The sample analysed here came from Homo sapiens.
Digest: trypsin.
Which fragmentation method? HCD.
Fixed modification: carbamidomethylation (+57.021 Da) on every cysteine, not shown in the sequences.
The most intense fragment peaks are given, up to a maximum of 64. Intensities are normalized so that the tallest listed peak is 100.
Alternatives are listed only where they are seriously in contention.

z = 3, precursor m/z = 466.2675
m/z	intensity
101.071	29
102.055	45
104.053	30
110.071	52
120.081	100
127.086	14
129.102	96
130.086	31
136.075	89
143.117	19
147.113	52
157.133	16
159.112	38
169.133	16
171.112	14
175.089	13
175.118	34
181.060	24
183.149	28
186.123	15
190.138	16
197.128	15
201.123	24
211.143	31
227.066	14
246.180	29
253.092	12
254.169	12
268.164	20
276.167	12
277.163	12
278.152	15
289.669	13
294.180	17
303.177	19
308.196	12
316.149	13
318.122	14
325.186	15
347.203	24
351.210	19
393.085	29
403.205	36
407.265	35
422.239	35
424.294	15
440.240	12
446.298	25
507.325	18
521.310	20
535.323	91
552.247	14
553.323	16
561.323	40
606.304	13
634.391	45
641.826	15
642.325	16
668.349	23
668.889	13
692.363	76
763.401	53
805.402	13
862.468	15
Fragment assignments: y1 +K 147.113; y2 +V 246.180; y4 +SL 446.298; y5 +D 561.323; y6 +M 692.363; y7 +A 763.401; y8 +V 862.468; b2 +LP 211.143; b3 +P 308.196; b4 +V 407.265; b5 +Q 535.323; b6 +V 634.391; y1-H2O 129.102; y1-NH3 130.086; a2 183.149; a5 507.325; int(PPV) 294.180; int(DSL) 316.149; int(PVQ) 325.186; int(PPVQ) 422.239; int(PPVQV) 521.310; imm. Q 101.071; imm. M 104.053
Putative peptide: LPPVQVAMDSLVK, probability 99%
Molecular formula: C63H109N15O18S | Precursor error: +0.8 ppm | Intensity explained: 47% | Cleavages seen: 10 of 12 | From protein: Hydroxyacid-oxoacid transhydrogenase, mitochondrial (ADHFE1, Q8IWW8) | Position in protein: 87-99 | Protein's organism: Homo sapiens | Order taken from the database: L1-P2, S10-L11